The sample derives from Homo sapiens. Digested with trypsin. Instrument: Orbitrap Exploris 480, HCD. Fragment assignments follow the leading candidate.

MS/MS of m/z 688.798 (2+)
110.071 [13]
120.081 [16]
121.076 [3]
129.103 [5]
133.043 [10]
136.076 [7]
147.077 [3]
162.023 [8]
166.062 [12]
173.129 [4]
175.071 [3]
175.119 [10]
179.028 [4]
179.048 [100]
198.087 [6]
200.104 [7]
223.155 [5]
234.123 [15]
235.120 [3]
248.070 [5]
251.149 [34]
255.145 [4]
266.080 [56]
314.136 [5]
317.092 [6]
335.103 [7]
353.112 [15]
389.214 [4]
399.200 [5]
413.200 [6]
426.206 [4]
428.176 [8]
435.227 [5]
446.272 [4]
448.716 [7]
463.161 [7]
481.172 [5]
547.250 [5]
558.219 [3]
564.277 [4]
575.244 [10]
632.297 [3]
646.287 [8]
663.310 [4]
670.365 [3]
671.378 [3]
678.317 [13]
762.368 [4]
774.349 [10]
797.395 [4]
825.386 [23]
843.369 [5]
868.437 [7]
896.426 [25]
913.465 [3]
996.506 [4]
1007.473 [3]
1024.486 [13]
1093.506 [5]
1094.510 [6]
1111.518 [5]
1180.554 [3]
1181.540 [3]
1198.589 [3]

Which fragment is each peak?
ion	m/z
y1	179.048
y2	266.080
b2	251.149
b8	896.426
b7	825.386
imm(F)	120.081
y3	353.112
imm(H)	110.071
b6	678.317
b9	1024.486
int PTDNF	575.244
imm(C(cam))	133.043
int PTDNFA	646.287
int PTDN	428.176
a8	868.437
int AQ	200.104
y4-H2O	463.161
y3-H2O	335.103
b8++	448.716
b7++	413.200
b10-H2O iso1	1094.510
b10-H2O++	547.250
b10	1111.518
b10-H2O	1093.506
a2	223.155
int PTD	314.136
y2-H2O	248.070
y4	481.172
a7	797.395
b5	564.277
int SS	175.071
int HP	235.120
int SS-CO	147.077

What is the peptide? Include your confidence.
LHPTDNFAQSSC[+57.0215] (99%)

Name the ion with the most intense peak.
The signal at m/z 179.048 corresponds to y1, namely the last residue (C), charge 1+.